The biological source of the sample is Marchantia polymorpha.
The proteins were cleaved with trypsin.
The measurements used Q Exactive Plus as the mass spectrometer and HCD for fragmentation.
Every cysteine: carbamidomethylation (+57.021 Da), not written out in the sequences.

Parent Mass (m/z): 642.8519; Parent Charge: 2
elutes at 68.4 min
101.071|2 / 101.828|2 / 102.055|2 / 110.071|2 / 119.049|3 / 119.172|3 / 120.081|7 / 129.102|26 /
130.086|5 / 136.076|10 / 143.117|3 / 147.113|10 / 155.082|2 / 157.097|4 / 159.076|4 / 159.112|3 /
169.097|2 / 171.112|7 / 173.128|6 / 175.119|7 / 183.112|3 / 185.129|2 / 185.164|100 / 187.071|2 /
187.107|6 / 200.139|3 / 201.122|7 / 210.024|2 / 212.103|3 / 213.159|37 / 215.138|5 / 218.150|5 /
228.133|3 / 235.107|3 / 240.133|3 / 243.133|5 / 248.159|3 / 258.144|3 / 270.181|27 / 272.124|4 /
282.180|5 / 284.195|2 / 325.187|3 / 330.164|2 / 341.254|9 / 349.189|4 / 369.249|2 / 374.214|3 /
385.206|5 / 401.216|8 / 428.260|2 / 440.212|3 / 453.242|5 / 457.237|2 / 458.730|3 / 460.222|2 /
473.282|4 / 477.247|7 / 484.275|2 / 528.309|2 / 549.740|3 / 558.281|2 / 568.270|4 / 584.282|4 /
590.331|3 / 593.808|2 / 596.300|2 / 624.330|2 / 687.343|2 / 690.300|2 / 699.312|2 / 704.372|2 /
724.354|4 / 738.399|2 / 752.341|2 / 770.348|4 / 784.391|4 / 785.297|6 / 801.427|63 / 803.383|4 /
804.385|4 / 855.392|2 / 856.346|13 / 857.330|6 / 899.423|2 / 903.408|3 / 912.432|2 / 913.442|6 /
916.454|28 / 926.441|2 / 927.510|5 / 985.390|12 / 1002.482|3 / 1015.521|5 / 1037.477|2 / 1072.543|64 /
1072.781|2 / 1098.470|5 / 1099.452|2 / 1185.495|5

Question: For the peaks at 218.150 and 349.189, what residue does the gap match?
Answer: The separation is 131.039, consistent with methionine (M) at residue mass 131.040.

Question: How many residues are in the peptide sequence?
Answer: A total of 12 residues.

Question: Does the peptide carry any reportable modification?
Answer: Negative.

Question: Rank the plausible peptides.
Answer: VIGVDPNLQMAK [0.99]

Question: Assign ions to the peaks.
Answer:
y1	147.113
y2	218.150
y3	349.189
y4	477.247
y5	590.331
y6	704.372
y7	801.427
y7^2+	401.216
y8	916.454
y8^2+	458.730
y9	1015.521
y10	1072.543
b2	213.159
b3	270.181
b4	369.249
b5	484.275
y1-H2O	129.102
y1-NH3	130.086
y2-H2O	200.139
y2-NH3	201.122
y4-NH3	460.222
y6-NH3	687.343
y8-NH3	899.423
a2	185.164
a4	341.254
int IG-CO	143.117
int GV	157.097
int IG	171.112
int PN	212.103
int NL	228.133
int GVD	272.124
int PNL	325.187
int IGVD	385.206
int DPNL	440.212
int PNLQ	453.242
int PNLQM	584.282
immonium Q	101.071